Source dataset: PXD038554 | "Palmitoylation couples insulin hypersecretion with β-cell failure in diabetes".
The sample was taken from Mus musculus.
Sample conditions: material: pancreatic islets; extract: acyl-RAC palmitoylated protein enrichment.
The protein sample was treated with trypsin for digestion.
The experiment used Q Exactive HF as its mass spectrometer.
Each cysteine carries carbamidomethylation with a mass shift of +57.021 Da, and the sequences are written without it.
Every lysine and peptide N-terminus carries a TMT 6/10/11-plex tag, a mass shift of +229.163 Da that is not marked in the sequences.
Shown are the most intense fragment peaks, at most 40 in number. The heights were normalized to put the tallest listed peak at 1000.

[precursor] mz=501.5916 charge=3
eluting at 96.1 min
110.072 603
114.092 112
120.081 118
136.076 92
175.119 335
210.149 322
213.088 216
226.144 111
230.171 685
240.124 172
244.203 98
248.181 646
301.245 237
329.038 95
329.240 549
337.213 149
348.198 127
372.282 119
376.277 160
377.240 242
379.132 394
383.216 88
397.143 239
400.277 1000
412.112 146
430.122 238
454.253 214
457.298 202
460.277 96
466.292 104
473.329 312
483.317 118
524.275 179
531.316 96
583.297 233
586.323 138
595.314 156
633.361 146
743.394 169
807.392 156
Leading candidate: FM[Oxidation]APDIEAAHR
Confidence in the match: confident, 99%
Alternatives: -
Modified residues: oxidation on M2; Elemental formula: C63[13C]4H104N17[15N]O19S; Precursor mass error: -1.4 ppm; Cleavages seen: 8 of 10; Protein's organism: Mus musculus; Neutral mass: 1501.753 Da; Residues the ladder does not order: P4-D5, A9-H10
Fragment annotation: 175.119 y1, 383.216 y3, 454.253 y4, 583.297 y5, 377.240 b1, 524.275 b2, 595.314 b3, 807.392 b5, 460.277 b2-CH4SO, 531.316 b3-CH4SO, 743.394 b5-CH4SO, 110.072 H immonium, 120.081 F immonium, 230.171 cleaved tag